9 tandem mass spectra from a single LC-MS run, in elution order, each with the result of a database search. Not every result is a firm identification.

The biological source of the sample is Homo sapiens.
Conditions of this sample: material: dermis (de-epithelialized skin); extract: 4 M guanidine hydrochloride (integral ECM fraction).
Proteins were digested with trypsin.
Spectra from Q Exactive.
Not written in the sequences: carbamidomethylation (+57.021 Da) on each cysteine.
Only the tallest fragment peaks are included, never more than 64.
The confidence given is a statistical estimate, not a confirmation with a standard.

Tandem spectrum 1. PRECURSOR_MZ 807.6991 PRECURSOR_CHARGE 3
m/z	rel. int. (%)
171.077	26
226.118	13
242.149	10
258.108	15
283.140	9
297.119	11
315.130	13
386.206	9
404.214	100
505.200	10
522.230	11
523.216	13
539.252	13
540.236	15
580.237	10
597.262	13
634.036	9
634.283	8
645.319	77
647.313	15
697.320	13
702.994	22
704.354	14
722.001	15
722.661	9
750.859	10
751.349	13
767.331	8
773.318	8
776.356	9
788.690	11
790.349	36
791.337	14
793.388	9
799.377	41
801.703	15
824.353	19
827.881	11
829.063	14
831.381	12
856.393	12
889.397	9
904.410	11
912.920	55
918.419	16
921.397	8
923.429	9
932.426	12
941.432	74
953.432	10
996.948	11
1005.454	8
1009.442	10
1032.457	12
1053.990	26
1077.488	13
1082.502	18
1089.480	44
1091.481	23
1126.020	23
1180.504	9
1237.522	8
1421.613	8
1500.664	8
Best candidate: GP[Oxidation]SGPQGP[Oxidation]GGPP[Oxidation]GP[Oxidation]KGNSGEP[Oxidation]GAP[Oxidation]GSK - 65%; GP[Oxidation]SGPQGP[Oxidation]GGP[Oxidation]P[Oxidation]GPKGNSGEP[Oxidation]GAP[Oxidation]GSK - 10%
Interpreted peaks for the leading candidate: 404.214: y4, 645.319: y7, 831.381: y9, 918.419: y10, 1032.457: y11, 1089.480: y12, 1500.664: y16, 750.859: y16^2, 799.377: y17^2, 827.881: y18^2, 856.393: y19^2, 912.920: y20^2, 941.432: y21^2, 1005.454: y22^2, 1053.990: y23^2, 1082.502: y24^2, 722.001: y24^3, 1126.020: y25^2, 788.690: y26^3, 171.077: b2, 258.108: b3, 315.130: b4, 540.236: b6, 597.262: b7, 767.331: b9, 824.353: b10, 921.397: b11, 1091.481: b13, 1009.442: b23^2, 386.206: y4-H2O, 904.410: y20-NH3^2, 932.426: y21-H2O^2, 996.948: y22-NH3^2, 297.119: b4-H2O, 522.230: b6-H2O, 523.216: b6-NH3, 580.237: b7-NH3, 801.703: precursor-H2O^3, 226.118: int. PQ, 242.149: int. P[Oxidation]K, 283.140: int. GPQ

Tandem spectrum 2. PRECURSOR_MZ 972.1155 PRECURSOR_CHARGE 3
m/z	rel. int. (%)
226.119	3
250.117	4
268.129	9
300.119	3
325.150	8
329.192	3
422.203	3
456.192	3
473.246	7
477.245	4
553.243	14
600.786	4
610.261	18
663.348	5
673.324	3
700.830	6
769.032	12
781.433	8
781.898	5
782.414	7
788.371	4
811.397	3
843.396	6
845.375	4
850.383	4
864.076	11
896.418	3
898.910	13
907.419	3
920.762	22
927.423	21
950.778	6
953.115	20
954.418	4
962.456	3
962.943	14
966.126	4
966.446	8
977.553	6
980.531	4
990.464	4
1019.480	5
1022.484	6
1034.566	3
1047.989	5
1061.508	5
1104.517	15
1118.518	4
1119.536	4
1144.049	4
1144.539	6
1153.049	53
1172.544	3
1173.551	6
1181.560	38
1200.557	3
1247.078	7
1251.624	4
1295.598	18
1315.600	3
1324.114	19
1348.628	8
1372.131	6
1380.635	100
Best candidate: GPP[Oxidation]GPMGPP[Oxidation]GLAGPP[Oxidation]GESGREGAP[Oxidation]GAEGSPGR - 75%
Interpreted peaks: 329.192: y3, 473.246: y5, 673.324: y7, 843.396: y9, 700.830: y15^2, 850.383: y18^2, 898.910: y19^2, 927.423: y20^2, 962.943: y21^2, 1019.480: y22^2, 1047.989: y23^2, 1104.517: y24^2, 1153.049: y25^2, 1181.560: y26^2, 1247.078: y27^2, 1295.598: y28^2, 1324.114: y29^2, 1380.635: y30^2, 920.762: y30^3, 953.115: y31^3, 268.129: b3, 325.150: b4, 422.203: b5, 553.243: b6, 610.261: b7, 990.464: b11, 1061.508: b12, 1118.518: b13, 896.418: y10-H2O, 954.418: y11-NH3, 1144.049: y25-H2O^2, 1144.539: y25-NH3^2, 1172.544: y26-H2O^2, 1315.600: y29-NH3^2, 1372.131: y30-NH3^2, 250.117: b3-H2O, 966.446: precursor-NH3^3, 226.119: int. AGP, 300.119: int. P[Oxidation]GE, 456.192: int. P[Oxidation]GPMG

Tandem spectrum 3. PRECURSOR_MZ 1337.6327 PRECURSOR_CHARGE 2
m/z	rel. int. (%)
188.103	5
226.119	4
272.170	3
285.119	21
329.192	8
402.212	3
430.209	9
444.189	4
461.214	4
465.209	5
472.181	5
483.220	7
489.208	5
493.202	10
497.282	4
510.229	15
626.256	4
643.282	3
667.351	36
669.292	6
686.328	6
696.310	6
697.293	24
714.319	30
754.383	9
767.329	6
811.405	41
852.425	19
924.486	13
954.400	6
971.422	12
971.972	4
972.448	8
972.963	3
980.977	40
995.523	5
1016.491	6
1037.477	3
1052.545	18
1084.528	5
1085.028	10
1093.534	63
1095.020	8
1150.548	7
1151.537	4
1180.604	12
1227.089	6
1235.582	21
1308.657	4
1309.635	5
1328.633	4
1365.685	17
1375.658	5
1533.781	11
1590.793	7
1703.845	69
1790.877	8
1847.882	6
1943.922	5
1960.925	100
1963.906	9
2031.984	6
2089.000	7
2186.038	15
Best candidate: GFP[Oxidation]GNPGAP[Oxidation]GSP[Oxidation]GPAGQQGAIGSP[Oxidation]GPAGPR - 70%
Interpreted peaks: 272.170: y2, 329.192: y3, 497.282: y5, 667.351: y7, 754.383: y8, 811.405: y9, 924.486: y10, 995.523: y11, 1052.545: y12, 1180.604: y13, 1308.657: y14, 1365.685: y15, 1533.781: y17, 1590.793: y18, 1703.845: y19, 852.425: y19^2, 1790.877: y20, 1847.882: y21, 1960.925: y22, 980.977: y22^2, 2031.984: y23, 1016.491: y23^2, 2089.000: y24, 2186.038: y25, 1093.534: y25^2, 1150.548: y26^2, 1235.582: y28^2, 489.208: b5, 643.282: b7, 714.319: b8, 971.422: b11, 1943.922: y22-NH3, 971.972: y22-H2O^2, 1084.528: y25-H2O^2, 472.181: b5-NH3, 626.256: b7-NH3, 696.310: b8-H2O, 697.293: b8-NH3, 954.400: b11-NH3, 461.214: a5, 686.328: a8, 1328.633: precursor-H2O^2, 226.119: int. PGA, 285.119: int. P[Oxidation]GN, 483.220: int. PGAP[Oxidation]GS, 510.229: int. P[Oxidation]GNPGA, 1085.028: y25-H2O^2 13C

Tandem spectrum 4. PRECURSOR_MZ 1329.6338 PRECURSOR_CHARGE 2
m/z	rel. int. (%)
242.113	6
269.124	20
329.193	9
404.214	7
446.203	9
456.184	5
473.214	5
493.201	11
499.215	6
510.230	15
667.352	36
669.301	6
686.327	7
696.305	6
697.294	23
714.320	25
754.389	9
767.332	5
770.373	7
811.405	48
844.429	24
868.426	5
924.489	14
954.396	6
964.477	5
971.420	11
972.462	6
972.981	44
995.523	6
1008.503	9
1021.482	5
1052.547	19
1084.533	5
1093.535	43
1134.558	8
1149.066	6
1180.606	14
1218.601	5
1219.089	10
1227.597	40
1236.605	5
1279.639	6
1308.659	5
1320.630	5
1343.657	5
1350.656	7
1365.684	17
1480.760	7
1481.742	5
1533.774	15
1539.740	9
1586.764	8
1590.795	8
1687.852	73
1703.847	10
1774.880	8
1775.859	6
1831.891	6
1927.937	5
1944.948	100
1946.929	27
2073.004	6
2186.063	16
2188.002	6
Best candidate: GFPGNP[Oxidation]GAP[Oxidation]GSPGPAGQQGAIGSP[Oxidation]GPAGPR - 70%
Interpreted peaks: 329.193: y3, 667.352: y7, 754.389: y8, 811.405: y9, 924.489: y10, 995.523: y11, 1052.547: y12, 1180.606: y13, 1308.659: y14, 1365.684: y15, 1533.774: y17, 1590.795: y18, 1687.852: y19, 844.429: y19^2, 1774.880: y20, 1831.891: y21, 1944.948: y22, 972.981: y22^2, 1008.503: y23^2, 2073.004: y24, 2186.063: y25, 1093.535: y25^2, 1227.597: y28^2, 473.214: b5, 714.320: b8, 971.420: b11, 1927.937: y22-NH3, 1084.533: y25-H2O^2, 456.184: b5-NH3, 696.305: b8-H2O, 697.294: b8-NH3, 954.396: b11-NH3, 686.327: a8, 1320.630: precursor-H2O^2, 242.113: int. P[Oxidation]GA, 269.124: int. PGN, 499.215: int. P[Oxidation]GAP[Oxidation]GS, 510.230: int. PGNP[Oxidation]GA

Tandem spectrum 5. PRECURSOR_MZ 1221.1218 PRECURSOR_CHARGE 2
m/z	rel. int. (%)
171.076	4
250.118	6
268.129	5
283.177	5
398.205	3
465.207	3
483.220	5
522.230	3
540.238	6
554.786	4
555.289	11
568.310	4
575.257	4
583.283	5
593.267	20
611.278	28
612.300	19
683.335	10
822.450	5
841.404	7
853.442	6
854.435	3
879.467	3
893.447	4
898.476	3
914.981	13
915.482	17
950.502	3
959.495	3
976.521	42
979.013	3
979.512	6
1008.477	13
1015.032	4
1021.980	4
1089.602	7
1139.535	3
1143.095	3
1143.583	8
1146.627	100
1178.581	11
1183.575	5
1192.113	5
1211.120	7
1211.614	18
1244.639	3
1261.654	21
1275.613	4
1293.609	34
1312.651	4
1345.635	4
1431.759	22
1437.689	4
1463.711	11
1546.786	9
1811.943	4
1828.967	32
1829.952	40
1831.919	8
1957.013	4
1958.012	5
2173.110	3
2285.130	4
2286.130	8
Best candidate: GPSGLAGPKGAN[Deamidated]GDPGRPGEPGLPGAR picked at isotope +1 - 25%; GARGPTGKPGPKGTSGGDGPPGPPGER - 10%
Interpreted peaks for the leading candidate: 853.442: y9, 950.502: y10, 1958.012: y21, 979.512: y21^2, 1015.032: y22^2, 2286.130: y25, 1143.583: y25^2, 1192.113: y26^2, 822.450: b10, 893.447: y19-H2O^2, 1183.575: y26-NH3^2, 1211.614: precursor-H2O^2

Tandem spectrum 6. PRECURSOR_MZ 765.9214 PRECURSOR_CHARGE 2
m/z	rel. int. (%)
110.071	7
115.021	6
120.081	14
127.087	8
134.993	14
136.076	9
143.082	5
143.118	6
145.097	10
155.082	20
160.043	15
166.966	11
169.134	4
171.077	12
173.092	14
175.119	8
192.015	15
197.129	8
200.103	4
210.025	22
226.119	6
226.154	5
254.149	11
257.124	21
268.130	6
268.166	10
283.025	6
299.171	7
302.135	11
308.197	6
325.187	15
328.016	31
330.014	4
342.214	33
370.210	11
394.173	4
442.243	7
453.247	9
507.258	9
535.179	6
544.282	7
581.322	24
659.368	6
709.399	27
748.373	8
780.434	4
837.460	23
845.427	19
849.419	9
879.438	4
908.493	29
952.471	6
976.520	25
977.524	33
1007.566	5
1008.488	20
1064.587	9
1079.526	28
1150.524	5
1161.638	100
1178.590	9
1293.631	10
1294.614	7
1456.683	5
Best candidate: GAAGLPGVAGAPGLP[Oxidation]GPR - 65%
Interpreted peaks: 175.119: y1, 442.243: y4, 709.399: y7, 780.434: y8, 837.460: y9, 908.493: y10, 1007.566: y11, 1064.587: y12, 1161.638: y13, 581.322: y13^2, 200.103: b3, 257.124: b4, 370.210: b5, 976.520: b13, 342.214: a5, 226.119: int. GAP, 254.149: int. PGV, 268.130: int. P[Oxidation]GP, 268.166: int. GLP, 299.171: int. VAGA, 325.187: int. GLPG, 453.247: int. PGVAGA

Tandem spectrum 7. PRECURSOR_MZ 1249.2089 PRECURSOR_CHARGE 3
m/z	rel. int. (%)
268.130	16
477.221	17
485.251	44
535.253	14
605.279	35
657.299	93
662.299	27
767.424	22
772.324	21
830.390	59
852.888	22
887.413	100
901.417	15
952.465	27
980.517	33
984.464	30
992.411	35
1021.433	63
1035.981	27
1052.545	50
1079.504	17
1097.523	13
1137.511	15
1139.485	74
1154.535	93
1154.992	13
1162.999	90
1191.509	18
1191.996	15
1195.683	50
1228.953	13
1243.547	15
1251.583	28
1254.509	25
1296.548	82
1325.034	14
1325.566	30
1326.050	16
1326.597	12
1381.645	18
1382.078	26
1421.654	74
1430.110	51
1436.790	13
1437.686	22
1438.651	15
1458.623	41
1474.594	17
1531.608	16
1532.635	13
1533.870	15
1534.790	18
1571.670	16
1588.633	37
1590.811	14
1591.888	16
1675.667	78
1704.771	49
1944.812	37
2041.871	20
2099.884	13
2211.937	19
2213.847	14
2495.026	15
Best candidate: GPQGHQGPAGPP[Oxidation]GPP[Oxidation]GP[Oxidation]P[Oxidation]GPP[Oxidation]GVSGGGYDFGYDGDFYR - 70%
Interpreted peaks: 485.251: y3, 657.299: y5, 772.324: y6, 992.411: y8, 1139.485: y9, 1254.509: y10, 1474.594: y12, 1531.608: y13, 1588.633: y14, 1675.667: y15, 1944.812: y18, 2041.871: y19, 1021.433: y19^2, 2211.937: y21, 1162.999: y22^2, 1191.509: y23^2, 2495.026: y24, 1296.548: y25^2, 1430.110: y28^2, 1458.623: y29^2, 477.221: b5, 605.279: b6, 662.299: b7, 830.390: b9, 887.413: b10, 984.464: b11, 1097.523: b12, 1154.535: b13, 1251.583: b14, 1421.654: b16, 1704.771: b19, 852.888: b19^2, 901.417: b20^2, 1035.981: b23^2, 1079.504: b24^2, 1137.511: b13-NH3, 1243.547: precursor-NH3^3, 268.130: int. GPP[Oxidation], 535.253: int. PP[Oxidation]GPP[Oxidation]G

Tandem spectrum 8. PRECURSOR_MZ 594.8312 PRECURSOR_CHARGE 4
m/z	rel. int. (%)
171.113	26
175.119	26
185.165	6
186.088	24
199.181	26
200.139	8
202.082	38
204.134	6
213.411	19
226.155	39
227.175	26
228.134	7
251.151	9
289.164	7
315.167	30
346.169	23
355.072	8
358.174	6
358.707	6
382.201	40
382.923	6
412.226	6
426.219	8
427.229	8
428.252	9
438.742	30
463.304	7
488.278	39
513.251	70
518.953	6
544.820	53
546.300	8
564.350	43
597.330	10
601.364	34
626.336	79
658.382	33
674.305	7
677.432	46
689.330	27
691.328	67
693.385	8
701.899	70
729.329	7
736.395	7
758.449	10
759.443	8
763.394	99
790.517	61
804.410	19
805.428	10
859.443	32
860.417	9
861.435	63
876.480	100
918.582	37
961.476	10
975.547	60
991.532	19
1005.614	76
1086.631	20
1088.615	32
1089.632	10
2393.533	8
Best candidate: GLPKNSFN[Deamidated]ISNLLVLHLSHNR picked at isotope +2 - 65%; GLPKN[Deamidated]SFNISNLLVLHLSHNR picked at isotope +2 - 20%
Protein: Prolargin (PRELP, P51888); Species: Homo sapiens
Interpreted peaks for the leading candidate: 175.119: y1, 289.164: y2, 426.219: y3, 513.251: y4, 626.336: y5, 763.394: y6, 382.201: y6^2, 876.480: y7, 438.742: y7^2, 975.547: y8, 488.278: y8^2, 544.820: y9^2, 601.364: y10^2, 658.382: y11^2, 701.899: y12^2, 758.449: y13^2, 171.113: b2, 597.330: b6, 693.385: y12-NH3^2, 199.181: int. LL-CO, 200.139: int. NL-CO, 202.082: int. NS, 226.155: int. PK, 227.175: int. LL, 228.134: int. NL, 251.151: int. LH, 315.167: int. ISN, 427.229: int. PKNS, 428.252: int. ISNL, 463.304: int. LVLH

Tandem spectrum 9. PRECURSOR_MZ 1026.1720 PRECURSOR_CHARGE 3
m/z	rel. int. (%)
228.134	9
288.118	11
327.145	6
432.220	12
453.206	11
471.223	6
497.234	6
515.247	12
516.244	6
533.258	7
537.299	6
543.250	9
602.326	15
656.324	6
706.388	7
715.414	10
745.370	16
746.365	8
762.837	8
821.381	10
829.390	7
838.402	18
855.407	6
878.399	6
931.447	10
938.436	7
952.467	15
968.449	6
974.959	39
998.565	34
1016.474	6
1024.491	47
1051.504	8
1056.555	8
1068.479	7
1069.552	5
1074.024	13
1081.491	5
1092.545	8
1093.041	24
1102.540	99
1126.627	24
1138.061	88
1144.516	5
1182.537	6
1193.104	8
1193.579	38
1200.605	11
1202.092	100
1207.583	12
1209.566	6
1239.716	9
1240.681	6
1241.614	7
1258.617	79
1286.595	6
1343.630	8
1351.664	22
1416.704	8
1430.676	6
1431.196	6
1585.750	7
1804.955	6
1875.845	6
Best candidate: VN[Deamidated]GTWLQAGVVSWGEGCAQPNRPGIYTR picked at isotope +2 - 85%
Molecular formula: C135H204N40O41S; Monoisotopic mass: 3073.4828 Da; Matched intensity: 60%; Bond coverage: 14 of 27; Order not shown by the fragments: V1-N2, G3-T4, G14-E15, G16-Q19, P20-R22, P23-R28
Interpreted peaks: 706.388: y6, 537.299: y9^2, 745.370: y13^2, 838.402: y15^2, 931.447: y16^2, 974.959: y17^2, 1024.491: y18^2, 1074.024: y19^2, 1102.540: y20^2, 1138.061: y21^2, 1202.092: y22^2, 1258.617: y23^2, 1351.664: y24^2, 1430.676: y26^2, 1585.750: b15, 1056.555: y9-NH3, 829.390: y15-H2O^2, 1193.579: y22-NH3^2, 228.134: int. AGV